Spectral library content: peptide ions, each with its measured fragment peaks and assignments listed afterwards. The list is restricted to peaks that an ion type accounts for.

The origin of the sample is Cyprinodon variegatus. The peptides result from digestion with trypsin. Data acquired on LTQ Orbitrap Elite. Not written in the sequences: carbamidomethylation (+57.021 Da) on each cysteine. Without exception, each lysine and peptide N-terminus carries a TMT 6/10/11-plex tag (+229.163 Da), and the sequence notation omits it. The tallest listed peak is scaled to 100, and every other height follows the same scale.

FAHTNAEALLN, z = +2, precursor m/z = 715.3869
> 110.071:9 Imm-H
> 120.081:5 Imm-F
> 133.061:9 y1
> 186.087:4 int. NA
> 201.087:4 int. AE
> 216.098:5 int. TN
> 229.118:3 y2-NH3
> 230.170:30 intact tag
> 246.145:5 y2
> 272.125:3 int. AEA
> 287.135:3 int. TNA
> 377.239:10 b1
> 420.281:5 a2
> 448.276:31 b2
> 491.752:6 y9 2+
> 527.267:2 y10 2+
> 557.339:22 a3
> 585.335:57 b3
> 668.366:31 b4-H2O
> 686.381:45 b4
> 772.430:21 a5
> 782.413:49 b5-H2O
> 800.428:100 b5
> 843.464:13 a6
> 853.449:17 b6-H2O
> 871.460:87 b6
> 972.514:15 a7
> 983.480:12 b7-NH3
> 1000.509:52 b7
> 1054.520:8 b8-NH3
> 1071.536:8 b8
Match probability: 99%

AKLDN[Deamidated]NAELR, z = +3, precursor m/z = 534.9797
> 102.055:6 Imm-E
> 158.092:18 y1-NH3
> 175.119:64 y1
> 230.170:90 intact tag
> 271.177:14 y2-NH3
> 273.213:10 a1
> 288.203:61 y2
> 301.208:8 b1
> 329.736:6 b2 2+
> 585.298:12 y5-NH3
> 593.846:11 b7 2+
> 602.326:100 y5
> 651.864:8 y9 2+
> 658.364:11 b8 2+
> 717.351:48 y6
> 832.375:7 y7
> 886.575:60 b4
> 1001.602:82 b5
> 1115.644:82 b6
> 1602.921:47 precursor
Match probability: 99%

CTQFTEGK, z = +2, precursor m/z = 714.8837
> 230.170:100 intact tag
> 362.206:30 a1
> 376.276:12 y1
> 390.201:37 b1
> 433.297:30 y2
> 463.254:14 a2
> 473.235:3 b2-H2O
> 491.249:23 b2
> 562.339:18 y3
> 591.313:12 a3
> 601.295:3 b3-H2O
> 619.307:38 b3
> 663.388:24 y4
> 738.380:18 a4
> 766.376:23 b4
> 810.456:18 y5
> 839.427:4 a5
> 867.422:13 b5
> 921.491:2 y6-NH3
> 938.513:10 y6
> 968.471:3 a6
> 996.461:10 b6
> 1039.563:14 y7
> 1053.488:5 b7
> 1428.755:46 precursor
Match probability: 99%